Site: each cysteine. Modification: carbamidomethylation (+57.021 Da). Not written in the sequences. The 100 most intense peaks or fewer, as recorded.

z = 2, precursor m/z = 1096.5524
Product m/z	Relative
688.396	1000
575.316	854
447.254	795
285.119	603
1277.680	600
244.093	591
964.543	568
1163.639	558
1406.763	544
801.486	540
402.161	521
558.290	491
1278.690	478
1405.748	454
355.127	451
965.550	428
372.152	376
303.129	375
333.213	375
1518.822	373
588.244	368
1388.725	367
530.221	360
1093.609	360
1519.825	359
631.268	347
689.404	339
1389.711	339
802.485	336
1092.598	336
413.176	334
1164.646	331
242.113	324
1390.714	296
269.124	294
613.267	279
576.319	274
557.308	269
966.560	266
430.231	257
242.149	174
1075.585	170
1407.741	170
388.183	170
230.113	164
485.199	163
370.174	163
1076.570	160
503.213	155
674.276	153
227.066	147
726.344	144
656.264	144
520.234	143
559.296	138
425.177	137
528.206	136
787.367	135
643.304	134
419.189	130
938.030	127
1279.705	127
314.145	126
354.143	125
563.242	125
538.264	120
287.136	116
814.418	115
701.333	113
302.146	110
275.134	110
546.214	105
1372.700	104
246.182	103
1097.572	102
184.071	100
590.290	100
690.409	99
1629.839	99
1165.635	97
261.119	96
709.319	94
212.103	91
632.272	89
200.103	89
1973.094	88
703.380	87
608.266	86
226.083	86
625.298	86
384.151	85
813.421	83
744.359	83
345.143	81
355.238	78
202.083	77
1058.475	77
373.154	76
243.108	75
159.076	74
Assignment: [Carbamyl]-TGTQDQIQNAQYLLQNSVK
ID confidence: near certain, 99%
Modifications: carbamylation on the N-terminus
Molecular formula: C92H150N28O34
Monoisotopic mass: 2191.0869 Da
Observed mass: 2191.090 Da
Order not fixed by the main ion series: T1-G2, Q4-D5, V18-K19
Fragment annotation: internal GT 159.08, b2-H2O 184.07, internal AQ 200.10, b2 202.08, internal TQ-H2O 212.10, internal TQ 230.11, internal QI 242.15, internal QN 243.11, internal QD 244.09, y2 246.18, internal GTQ-H2O 269.12, a3 275.13, b3-H2O 285.12, internal GTQ 287.14, b3 303.13, internal QNA 314.15, y3 333.21, internal QDQ 372.15, internal QDQ iso1 373.15, internal GTQD 402.16, b4-H2O 413.18, y4-NH3 430.23, y4 447.25, b5-H2O 528.21, b5 546.21, y5-H2O 557.31, y5-NH3 558.29, y5-NH3 iso1 559.30, y5 575.32, y5 iso1 576.32, b6-H2O 656.26, b6 674.28, y6 688.40, y6 iso1 689.40, y6 iso2 690.41, y12++ 703.38, b7 787.37, y7 801.49, y7 iso1 802.49, y8 964.54, y8 iso1 965.55, y8 iso2 966.56, y9-NH3 1075.59, y9 1092.60, y9 iso1 1093.61, y10 1163.64, y10 iso1 1164.65, y11 1277.68, y11 iso1 1278.69, y12-NH3 1388.73, y12 1405.75, y12 iso1 1406.76, y13 1518.82, y13 iso1 1519.83, y14-NH3 1629.84

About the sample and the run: The sample was prepared from Homo sapiens. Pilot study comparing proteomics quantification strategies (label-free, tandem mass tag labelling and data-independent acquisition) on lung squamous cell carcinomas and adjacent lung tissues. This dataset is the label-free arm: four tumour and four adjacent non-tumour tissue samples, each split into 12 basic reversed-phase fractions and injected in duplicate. Conditions of this sample: material: lung tissue; clinical group: lung squamous cell carcinoma tumor; method: label-free LC-MS/MS, Q Exactive, basic reversed-phase fractionation; fraction: bRPLC fraction 01. Fragmentation was done with HCD.